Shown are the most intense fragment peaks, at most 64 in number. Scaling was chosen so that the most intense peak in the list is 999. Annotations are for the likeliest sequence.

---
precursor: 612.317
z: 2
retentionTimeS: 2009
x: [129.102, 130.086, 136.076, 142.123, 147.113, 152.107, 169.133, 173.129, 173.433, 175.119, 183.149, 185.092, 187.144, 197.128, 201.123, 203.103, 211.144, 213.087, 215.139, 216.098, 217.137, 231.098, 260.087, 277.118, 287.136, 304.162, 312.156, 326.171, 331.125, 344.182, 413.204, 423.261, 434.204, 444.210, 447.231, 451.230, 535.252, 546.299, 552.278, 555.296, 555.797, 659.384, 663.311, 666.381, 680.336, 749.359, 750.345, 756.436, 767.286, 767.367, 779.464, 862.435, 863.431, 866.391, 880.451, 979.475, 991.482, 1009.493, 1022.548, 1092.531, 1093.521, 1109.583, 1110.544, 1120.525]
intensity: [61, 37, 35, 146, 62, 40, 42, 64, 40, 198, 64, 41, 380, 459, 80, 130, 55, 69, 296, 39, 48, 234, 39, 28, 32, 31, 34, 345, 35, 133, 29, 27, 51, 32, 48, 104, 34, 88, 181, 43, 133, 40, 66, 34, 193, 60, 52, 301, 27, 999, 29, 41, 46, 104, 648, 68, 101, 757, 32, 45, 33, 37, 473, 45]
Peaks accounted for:
173.129 → internal-LS-28
175.119 → y1
187.144 → a2
197.128 → b2-18
201.123 → internal-LS
203.103 → internal-TE-28
213.087 → internal-TE-18
215.139 → b2
216.098 → internal-SQ
231.098 → internal-TE
277.118 → internal-FE
287.136 → y2-17
304.162 → y2
326.171 → b3-18
344.182 → b3
434.204 → y3-17
451.230 → y3
535.252 → y4-17
552.278 → y4
663.311 → y5-17
680.336 → y5
749.359 → y6-18
750.345 → y6-17
767.367 → y6
862.435 → y7-18
863.431 → y7-17
880.451 → y7
991.482 → y8-18
1009.493 → y8
1092.531 → y9-18
1093.521 → y9-17
1110.544 → y9
Best match: ITELSQTFER
Match probability: 0.99
Chemical formula: C53H86N14O19; Theoretical neutral mass: 1222.6194 Da; Share of listed intensity explained: 77%; Bond coverage: 9 of 9; Protein: PCI domain-containing protein (BVRB_5g125850, A0A0J8B9E3); Position in protein: 5-14; Taxon: Beta vulgaris

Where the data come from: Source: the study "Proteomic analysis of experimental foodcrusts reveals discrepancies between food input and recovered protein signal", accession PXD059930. Protease: trypsin. MS/MS on Orbitrap Fusion, fragmentation by HCD.